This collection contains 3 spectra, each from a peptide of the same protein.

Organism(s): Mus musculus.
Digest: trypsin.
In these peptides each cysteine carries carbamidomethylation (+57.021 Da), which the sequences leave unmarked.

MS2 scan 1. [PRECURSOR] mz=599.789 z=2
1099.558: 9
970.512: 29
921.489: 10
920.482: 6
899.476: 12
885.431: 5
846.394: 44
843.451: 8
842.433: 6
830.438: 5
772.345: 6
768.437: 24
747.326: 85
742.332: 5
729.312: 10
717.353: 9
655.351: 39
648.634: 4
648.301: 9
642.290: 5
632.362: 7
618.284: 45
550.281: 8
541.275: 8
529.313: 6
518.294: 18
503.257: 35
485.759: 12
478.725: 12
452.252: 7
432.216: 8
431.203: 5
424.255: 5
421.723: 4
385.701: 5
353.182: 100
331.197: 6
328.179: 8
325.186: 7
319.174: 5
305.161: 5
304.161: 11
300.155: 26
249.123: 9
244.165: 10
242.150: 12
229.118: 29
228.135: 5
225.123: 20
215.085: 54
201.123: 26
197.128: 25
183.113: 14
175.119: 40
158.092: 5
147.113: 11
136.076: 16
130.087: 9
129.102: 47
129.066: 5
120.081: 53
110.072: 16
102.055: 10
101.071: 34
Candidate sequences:
1. [Gln->pyro-Glu]-QLQVEDAQER: 0.99
Interpreted peaks:
175.119: y1
304.161: y2
432.216: y3
503.257: y4
618.284: y5
747.326: y6
846.394: y7
225.123: b2
353.182: b3
452.252: b4
158.092: y1-NH3
729.312: y6-H2O
478.725: y8-H2O 2+
197.128: a2
325.186: a3
424.255: a4
101.071: immonium Q
102.055: immonium E
Likely co-fragmented peptide: VEAMLHTLER/2 at m/z 599.82, with b2 229.118, b3 300.155, y4 518.294, y5 655.351, y6 768.437, y7 899.476, y8 970.512, y9 1099.558

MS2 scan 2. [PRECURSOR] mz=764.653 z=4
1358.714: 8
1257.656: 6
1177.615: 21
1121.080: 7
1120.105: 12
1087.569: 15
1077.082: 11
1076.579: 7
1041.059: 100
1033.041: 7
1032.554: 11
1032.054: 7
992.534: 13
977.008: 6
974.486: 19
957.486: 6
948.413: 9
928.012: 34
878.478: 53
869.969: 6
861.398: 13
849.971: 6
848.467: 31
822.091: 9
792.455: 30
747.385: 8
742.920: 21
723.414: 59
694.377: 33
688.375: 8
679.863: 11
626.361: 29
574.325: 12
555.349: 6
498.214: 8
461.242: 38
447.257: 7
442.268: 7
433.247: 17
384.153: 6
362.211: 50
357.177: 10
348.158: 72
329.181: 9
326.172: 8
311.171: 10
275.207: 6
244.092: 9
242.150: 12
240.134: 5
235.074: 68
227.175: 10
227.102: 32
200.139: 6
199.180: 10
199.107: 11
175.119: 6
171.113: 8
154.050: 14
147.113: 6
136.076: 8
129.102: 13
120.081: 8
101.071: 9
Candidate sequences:
1. SM[Oxidation]IILQDSAPEVGDVPRPAPAATPPERPK: 0.99
Interpreted peaks:
147.113: y1
626.361: y5
723.414: y6
362.211: y6 2+
742.920: y14 2+
792.455: y15 2+
849.971: y16 2+
878.478: y17 2+
928.012: y18 2+
992.534: y19 2+
1041.059: y20 2+
694.377: y20 3+
1076.579: y21 2+
1177.615: y23 2+
235.074: b2
348.158: b3
461.242: b4
574.325: b5
129.102: y1-H2O
869.969: y17-NH3 2+
1032.054: y20-H2O 2+
1032.554: y20-NH3 2+
433.247: a4
171.113: int(TP-CO)
199.107: int(TP)
199.180: int(II-CO)
227.102: int(PE)
227.175: int(II)
240.134: int(APA)
242.150: int(LQ)
244.092: int(QD)
311.171: int(APAA)
326.172: int(PEV)
357.177: int(LQD)
101.071: immonium Q
1077.082: y21 2+ iso1

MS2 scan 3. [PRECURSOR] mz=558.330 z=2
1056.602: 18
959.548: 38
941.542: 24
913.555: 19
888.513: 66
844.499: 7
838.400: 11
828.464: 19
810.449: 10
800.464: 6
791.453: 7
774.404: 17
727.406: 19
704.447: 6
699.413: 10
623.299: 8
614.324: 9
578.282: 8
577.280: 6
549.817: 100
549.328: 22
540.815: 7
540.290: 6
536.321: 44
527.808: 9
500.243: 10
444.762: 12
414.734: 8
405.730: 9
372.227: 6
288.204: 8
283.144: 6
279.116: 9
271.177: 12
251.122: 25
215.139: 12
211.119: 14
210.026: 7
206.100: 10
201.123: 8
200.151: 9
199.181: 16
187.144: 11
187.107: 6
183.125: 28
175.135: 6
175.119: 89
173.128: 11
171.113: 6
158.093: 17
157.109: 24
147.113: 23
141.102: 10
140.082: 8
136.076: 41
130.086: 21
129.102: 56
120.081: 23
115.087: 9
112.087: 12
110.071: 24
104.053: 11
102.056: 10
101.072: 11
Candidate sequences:
1. RAPSTTLTLR: 0.99
Interpreted peaks:
175.119: y1
288.204: y2
791.453: y7
888.513: y8
444.762: y8 2+
959.548: y9
614.324: b6
727.406: b7
828.464: b8
414.734: b8 2+
941.542: b9
157.109: y1-H2O
158.093: y1-NH3
271.177: y2-NH3
372.227: y3-NH3
211.119: b2-NH3
810.449: b8-H2O
405.730: b8-H2O 2+
200.151: a2
699.413: a7
800.464: a8
549.328: prec-H2O 2+
549.817: prec-NH3 2+
187.144: int(TL-CO)
215.139: int(TL)
112.087: immonium R-NH3

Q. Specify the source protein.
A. SH3 and multiple ankyrin repeat domains protein 3 (Shank3, Q4ACU6).